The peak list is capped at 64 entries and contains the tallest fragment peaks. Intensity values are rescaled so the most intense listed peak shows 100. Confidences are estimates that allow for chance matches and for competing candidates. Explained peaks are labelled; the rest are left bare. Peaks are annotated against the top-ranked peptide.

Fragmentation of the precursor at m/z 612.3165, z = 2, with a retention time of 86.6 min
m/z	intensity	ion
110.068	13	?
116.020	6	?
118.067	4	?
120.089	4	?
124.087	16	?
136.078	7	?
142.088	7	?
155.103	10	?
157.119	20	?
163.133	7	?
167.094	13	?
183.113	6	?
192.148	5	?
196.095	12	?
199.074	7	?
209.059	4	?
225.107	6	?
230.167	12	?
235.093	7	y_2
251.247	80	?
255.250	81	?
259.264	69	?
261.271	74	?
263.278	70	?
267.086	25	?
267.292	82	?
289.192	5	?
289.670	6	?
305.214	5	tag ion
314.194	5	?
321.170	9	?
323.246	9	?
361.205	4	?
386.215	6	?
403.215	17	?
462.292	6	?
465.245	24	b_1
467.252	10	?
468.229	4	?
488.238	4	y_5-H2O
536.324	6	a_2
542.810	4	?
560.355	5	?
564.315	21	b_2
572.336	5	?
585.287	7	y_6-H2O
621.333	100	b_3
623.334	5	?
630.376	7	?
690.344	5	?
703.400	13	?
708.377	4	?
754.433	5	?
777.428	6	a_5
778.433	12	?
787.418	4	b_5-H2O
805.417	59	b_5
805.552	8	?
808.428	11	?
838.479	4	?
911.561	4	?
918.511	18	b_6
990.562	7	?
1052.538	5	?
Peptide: [TMTpro]-C[Carbamidomethyl]VGPSLATD
P(correct): 99%
Mods: a TMTpro tag on the N-terminus and carbamidomethylation on C1
Explained intensity: 24%
Bond coverage: 6 of 8
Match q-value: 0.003
Protein: Thioredoxin-related transmembrane protein 1 (Tmx1, G3ILB1)
Protein positions: 268-276
Organism: Cricetulus griseus
Measured neutral mass: 1222.618 Da
Cleavage: one end was not made by the enzyme
Residues the ladder does not order: P4-S5, T8-D9

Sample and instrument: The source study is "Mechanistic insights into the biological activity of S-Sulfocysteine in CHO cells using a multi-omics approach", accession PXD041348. Sample species: Cricetulus griseus. Experimental condition: run type: fraction series; strain: CHO-K1 GS; material: cells; extract: tryptic peptides, high pH reversed-phase fraction; fraction: fraction 2. Peptides were produced with trypsin as the protease. Instrument: timsTOF Pro.